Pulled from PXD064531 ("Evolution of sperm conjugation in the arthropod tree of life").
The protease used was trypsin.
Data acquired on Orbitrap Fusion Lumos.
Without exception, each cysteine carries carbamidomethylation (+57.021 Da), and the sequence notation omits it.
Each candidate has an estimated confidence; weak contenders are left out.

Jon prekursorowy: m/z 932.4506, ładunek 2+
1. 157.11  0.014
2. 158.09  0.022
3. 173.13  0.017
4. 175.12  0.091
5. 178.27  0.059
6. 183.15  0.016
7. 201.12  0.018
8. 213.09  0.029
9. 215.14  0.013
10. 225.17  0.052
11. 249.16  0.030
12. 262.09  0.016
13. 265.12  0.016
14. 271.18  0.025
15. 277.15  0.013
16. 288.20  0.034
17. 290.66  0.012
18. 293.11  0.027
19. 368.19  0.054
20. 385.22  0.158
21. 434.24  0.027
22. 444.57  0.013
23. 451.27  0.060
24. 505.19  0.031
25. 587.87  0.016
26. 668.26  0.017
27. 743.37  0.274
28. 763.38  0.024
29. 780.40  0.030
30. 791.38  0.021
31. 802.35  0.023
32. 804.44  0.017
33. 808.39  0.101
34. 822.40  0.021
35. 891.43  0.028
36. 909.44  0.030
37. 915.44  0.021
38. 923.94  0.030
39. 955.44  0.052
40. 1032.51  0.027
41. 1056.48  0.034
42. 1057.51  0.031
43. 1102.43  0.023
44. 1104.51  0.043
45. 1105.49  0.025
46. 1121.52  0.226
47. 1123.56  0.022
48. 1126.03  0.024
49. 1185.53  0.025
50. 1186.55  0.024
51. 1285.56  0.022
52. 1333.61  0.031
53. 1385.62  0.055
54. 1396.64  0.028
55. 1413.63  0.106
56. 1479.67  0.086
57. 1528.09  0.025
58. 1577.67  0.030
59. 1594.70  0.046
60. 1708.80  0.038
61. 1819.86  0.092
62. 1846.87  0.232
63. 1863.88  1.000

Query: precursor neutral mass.
Taking the proton mass 1.00728 off the m/z and then multiplying by 2 gives 1862.887 Da.

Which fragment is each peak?
y1 = 175.12; y2 = 288.20; y3 = 451.27; y5 = 743.37; y7 = 955.44; y8 = 1056.48; y9 = 1185.53; y11 = 1479.67; y12 = 1594.70; b3 = 385.22; b6 = 808.39; b7 = 909.44; b9 = 1121.52; b11 = 1413.63; y1-H2O = 157.11; y1-NH3 = 158.09; y2-NH3 = 271.18; y3-NH3 = 434.24; y12-NH3 = 1577.67; b3-NH3 = 368.19; b6-NH3 = 791.38; b7-H2O = 891.43; b9-NH3 = 1104.51; a6 = 780.40; p-NH3++ = 923.94; p = 1863.88; int PD = 213.09; int YL-CO = 249.16; int YL = 277.15; int YE = 293.11; int PDYE = 505.19

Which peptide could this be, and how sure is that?
RLDFFETPDYEYLR, 99%

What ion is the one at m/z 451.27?
m/z 451.27 represents y3, namely the last 3 residues (YLR), charge 1+.

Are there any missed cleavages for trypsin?
1: after R1.